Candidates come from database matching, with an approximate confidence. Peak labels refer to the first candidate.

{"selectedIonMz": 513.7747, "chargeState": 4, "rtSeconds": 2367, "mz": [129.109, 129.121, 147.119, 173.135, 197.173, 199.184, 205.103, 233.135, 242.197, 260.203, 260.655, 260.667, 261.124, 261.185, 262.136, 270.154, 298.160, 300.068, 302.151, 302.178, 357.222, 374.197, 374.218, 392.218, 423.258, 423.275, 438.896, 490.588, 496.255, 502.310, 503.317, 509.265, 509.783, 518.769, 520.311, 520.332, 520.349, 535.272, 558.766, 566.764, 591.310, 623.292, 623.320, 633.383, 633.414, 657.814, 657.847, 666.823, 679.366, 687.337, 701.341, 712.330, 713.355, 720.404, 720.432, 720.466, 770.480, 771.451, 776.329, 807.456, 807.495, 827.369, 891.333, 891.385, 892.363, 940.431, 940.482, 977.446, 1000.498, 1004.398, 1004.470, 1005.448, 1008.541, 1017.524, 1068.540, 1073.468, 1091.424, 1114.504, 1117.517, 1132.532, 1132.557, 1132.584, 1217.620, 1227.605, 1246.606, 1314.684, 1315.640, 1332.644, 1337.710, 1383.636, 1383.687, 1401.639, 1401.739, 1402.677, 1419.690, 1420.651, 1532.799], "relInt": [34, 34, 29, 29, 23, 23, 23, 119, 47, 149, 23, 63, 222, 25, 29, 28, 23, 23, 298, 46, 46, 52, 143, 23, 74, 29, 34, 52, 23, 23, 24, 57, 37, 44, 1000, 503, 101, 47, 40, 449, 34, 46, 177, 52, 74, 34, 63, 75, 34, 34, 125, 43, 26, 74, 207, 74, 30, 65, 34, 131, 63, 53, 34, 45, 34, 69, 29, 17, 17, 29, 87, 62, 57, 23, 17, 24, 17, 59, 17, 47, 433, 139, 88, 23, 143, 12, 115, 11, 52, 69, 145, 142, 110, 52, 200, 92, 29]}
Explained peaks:
m/z 260.203: y_2
m/z 423.258: y_3
m/z 520.311: y_4
m/z 260.655: y_4++
m/z 633.383: y_5
m/z 720.432: y_6
m/z 807.456: y_7
m/z 357.222: b_3
m/z 1017.524: b_8
m/z 509.265: b_8++
m/z 1132.532: b_9
m/z 566.764: b_9++
m/z 623.320: b_10++
m/z 1332.644: b_11
m/z 666.823: b_11++
m/z 1419.690: b_12
m/z 1532.799: b_13
m/z 502.310: y_4-H2O
m/z 509.783: y_9-NH3++
m/z 1132.584: y_10-H2O
m/z 1000.498: b_8-NH3
m/z 1068.540: b_9-CH4SO
m/z 1114.504: b_9-H2O
m/z 1227.605: b_10-H2O
m/z 1314.684: b_11-H2O
m/z 1315.640: b_11-NH3
m/z 657.814: b_11-H2O++
m/z 1401.639: b_12-H2O
m/z 1402.677: b_12-NH3
m/z 701.341: b_12-H2O++
m/z 233.135: internal-M(+15.99)I-CO
m/z 261.124: internal-M(+15.99)I
Interpretation: KLDM(+15.99)IREDDLSSLPYLK
Estimated confidence: very strong, 99%
Modified residues: oxidation on M4
Monoisotopic mass: 2051.0609 Da
Error: +4.3 ppm
Explained intensity: 48%
Bonds covered: 9 of 16
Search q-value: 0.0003

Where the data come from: The study covers Arabidopsis thaliana and Zea mays. Proteolysis: trypsin. Measured on TripleTOF 5600.